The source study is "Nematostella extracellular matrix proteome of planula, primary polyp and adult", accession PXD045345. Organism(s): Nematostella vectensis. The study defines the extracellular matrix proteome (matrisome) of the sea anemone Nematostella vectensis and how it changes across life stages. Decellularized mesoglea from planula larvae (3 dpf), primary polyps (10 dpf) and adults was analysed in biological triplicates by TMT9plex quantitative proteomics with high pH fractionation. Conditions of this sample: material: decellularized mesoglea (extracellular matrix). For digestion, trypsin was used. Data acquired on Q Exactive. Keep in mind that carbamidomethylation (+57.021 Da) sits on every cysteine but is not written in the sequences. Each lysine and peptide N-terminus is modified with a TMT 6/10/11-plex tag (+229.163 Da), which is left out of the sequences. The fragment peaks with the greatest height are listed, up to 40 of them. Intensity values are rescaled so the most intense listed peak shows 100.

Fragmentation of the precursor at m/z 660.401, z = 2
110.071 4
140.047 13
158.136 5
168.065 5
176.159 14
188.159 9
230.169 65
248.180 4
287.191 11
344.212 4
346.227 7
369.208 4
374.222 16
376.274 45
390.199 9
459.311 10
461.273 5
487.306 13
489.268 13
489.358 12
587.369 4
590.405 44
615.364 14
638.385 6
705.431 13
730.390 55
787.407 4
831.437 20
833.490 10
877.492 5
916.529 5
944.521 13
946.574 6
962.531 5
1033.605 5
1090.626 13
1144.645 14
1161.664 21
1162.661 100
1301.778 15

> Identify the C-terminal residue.
Lysine, i.e. K.

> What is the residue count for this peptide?
8 residues long.

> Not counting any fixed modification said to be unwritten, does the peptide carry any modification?
No modifications to list.

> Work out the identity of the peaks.
230.169 = intact tag, 287.191 = b1, 344.212 = y4-18^2, 346.227 = a2, 374.222 = b2, 376.274 = y1, 459.311 = a3, 487.306 = b3, 489.358 = y2, 587.369 = a4, 590.405 = y3, 615.364 = b4, 705.431 = y4, 730.390 = b5, 831.437 = b6, 833.490 = y5, 916.529 = a7, 944.521 = b7, 946.574 = y6, 1033.605 = y7

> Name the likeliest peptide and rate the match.
GSLQDTIK
Confidence: very strong, 99%

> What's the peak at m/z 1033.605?
m/z 1033.605 corresponds to y7, i.e. the last 7 residues (SLQDTIK), charge 1+.

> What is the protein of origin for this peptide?
Spermatogenesis-associated protein 20-like TRX domain-containing protein (NEMVEDRAFT_v1g171824, A7SLB5), residues 412 to 419.